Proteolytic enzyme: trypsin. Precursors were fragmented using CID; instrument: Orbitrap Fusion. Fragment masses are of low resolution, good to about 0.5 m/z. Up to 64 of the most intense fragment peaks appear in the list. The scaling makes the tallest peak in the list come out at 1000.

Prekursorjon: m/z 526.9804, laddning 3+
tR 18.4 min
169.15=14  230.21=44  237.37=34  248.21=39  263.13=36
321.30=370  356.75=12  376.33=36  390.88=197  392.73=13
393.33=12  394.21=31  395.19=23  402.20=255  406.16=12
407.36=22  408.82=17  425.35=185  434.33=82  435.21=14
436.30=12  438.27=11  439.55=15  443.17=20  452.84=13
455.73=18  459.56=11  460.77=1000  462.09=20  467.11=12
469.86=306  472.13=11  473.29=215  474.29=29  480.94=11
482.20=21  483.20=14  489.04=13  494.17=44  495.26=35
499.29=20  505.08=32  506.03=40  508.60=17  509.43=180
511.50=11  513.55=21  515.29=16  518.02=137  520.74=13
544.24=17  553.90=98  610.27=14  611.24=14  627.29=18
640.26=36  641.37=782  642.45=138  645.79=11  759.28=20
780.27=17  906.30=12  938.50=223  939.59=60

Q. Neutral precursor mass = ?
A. It is 1577.919 Da, since (m/z − 1.00728) × 3 gives that value.

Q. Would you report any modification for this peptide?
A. Yes - a TMT 6/10/11-plex tag on the N-terminus, acetylation on K5 and a TMT 6/10/11-plex tag on K11.

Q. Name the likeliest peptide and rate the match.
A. (tmt)-PDPAK(ac)SAPAPK(tmt)
Est. probability: 99%

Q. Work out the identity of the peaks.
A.
- 237.37: y2^2+
- 321.30: y4^2+
- 376.33: y1
- 390.88: b5^2+
- 425.35: b6-H2O^2+
- 434.33: b6^2+
- 460.77: b7-H2O^2+
- 469.86: b7^2+
- 473.29: y2
- 474.29: y2 M+1
- 509.43: b8-H2O^2+
- 518.02: b8^2+
- 553.90: b9^2+
- 641.37: y4
- 642.45: y4 M+1
- 938.50: b7
- 939.59: b7 M+1